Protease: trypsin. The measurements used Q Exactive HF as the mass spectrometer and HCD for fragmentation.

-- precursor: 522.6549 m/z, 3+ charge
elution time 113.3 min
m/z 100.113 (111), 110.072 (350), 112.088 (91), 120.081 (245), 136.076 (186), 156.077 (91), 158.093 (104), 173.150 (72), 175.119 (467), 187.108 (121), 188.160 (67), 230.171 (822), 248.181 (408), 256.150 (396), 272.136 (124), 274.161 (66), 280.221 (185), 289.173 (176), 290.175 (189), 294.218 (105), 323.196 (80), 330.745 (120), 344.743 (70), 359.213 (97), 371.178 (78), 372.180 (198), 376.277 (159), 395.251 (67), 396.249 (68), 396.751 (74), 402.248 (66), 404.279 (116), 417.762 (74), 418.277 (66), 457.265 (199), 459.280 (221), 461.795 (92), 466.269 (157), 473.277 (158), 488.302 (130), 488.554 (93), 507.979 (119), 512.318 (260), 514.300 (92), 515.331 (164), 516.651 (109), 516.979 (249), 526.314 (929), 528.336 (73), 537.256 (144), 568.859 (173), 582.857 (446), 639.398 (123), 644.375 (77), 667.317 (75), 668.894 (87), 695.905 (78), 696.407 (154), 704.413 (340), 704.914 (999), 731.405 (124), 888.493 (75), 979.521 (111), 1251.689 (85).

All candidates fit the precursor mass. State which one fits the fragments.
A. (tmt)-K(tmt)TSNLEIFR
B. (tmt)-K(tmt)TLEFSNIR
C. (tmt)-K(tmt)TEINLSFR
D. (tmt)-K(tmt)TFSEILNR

(tmt)-K(tmt)TFSEILNR, choice D. Matched b and y ions by option: 5 for A, 7 for B, 5 for C and 13 for D.

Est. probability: 0.99
Peak identities: y(1) = 175.119 | y(3) = 402.248 | y(4) = 515.331 | y(5) = 644.375 | y(6) = 731.405 | y(8) = 979.521 | b(1)^2 = 294.218 | b(2)^2 = 344.743 | b(3)^2 = 418.277 | b(4)^2 = 461.795 | b(5)^2 = 526.314 | b(6)^2 = 582.857 | b(7)^2 = 639.398 | y(1)-17 = 158.093 | y(2)-17 = 272.136 | parent-18^3 = 516.651 | parent-17^3 = 516.979 | immonium R-17 = 112.088 | immonium F = 120.081 | tag ion = 230.171